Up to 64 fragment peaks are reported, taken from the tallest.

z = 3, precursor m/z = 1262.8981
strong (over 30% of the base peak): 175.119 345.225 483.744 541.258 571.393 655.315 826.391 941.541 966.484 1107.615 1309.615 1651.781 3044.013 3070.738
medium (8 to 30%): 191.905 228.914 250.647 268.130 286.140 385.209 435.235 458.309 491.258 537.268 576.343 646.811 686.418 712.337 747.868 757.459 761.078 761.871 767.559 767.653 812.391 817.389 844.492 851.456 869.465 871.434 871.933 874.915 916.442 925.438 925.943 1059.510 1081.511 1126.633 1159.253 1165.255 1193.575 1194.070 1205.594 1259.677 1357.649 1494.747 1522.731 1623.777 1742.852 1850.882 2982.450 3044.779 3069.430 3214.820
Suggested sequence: HHNSSVVTETISETTEVLDEPFEDSDSERPM[+15.9949]PR, probability 60%
Precursor neutral mass: 3785.672 Da
Peaks accounted for:
* 175.119 = y1
* 1205.594 = b11
* 646.811 = b12++
* 1522.731 = b14
* 761.871 = b14++
* 1623.777 = b15
* 812.391 = b15++
* 871.434 = y7-NH3

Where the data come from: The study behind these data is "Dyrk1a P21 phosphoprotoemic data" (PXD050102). Derived from Mus musculus. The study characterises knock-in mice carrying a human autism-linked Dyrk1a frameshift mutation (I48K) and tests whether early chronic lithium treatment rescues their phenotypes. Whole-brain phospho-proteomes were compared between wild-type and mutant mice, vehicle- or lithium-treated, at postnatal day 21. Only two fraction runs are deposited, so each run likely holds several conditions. Recorded for this sample: material: whole brain; time: postnatal day 21; extract: phosphopeptide immunoaffinity enrichment. Proteins were digested with trypsin. The mass spectrometer used was Orbitrap Fusion, with HCD as the fragmentation method.